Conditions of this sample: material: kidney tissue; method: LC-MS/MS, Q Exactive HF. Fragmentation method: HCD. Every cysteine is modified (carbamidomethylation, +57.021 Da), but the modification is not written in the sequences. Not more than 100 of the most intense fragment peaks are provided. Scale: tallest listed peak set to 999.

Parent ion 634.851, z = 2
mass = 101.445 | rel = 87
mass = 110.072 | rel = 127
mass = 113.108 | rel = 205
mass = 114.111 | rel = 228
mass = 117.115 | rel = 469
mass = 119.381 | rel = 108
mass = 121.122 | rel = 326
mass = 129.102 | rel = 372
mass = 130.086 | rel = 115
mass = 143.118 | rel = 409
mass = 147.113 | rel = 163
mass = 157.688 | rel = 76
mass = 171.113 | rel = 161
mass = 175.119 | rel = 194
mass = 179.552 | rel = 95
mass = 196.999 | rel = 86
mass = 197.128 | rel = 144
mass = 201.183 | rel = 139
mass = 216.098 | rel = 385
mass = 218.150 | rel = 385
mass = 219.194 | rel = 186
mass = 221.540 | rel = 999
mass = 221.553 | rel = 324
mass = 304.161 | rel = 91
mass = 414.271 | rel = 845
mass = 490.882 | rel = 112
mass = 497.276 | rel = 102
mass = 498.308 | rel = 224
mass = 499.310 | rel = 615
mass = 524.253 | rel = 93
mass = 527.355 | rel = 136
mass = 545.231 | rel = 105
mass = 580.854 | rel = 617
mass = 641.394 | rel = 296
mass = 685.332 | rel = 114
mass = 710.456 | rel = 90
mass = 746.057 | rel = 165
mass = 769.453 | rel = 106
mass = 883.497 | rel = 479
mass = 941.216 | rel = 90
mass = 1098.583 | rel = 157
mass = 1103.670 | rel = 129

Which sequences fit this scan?
VASQNQNLPVAK
Chance of being right: 0.99

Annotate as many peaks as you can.
y1 147.113; y2 218.150; y4 414.271; y5 527.355; y6 641.394; y7 769.453; y8 883.497; y10 1098.583; b2 171.113; y1-H2O 129.102; y1-NH3 130.086; a2 143.118

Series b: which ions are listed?
b2.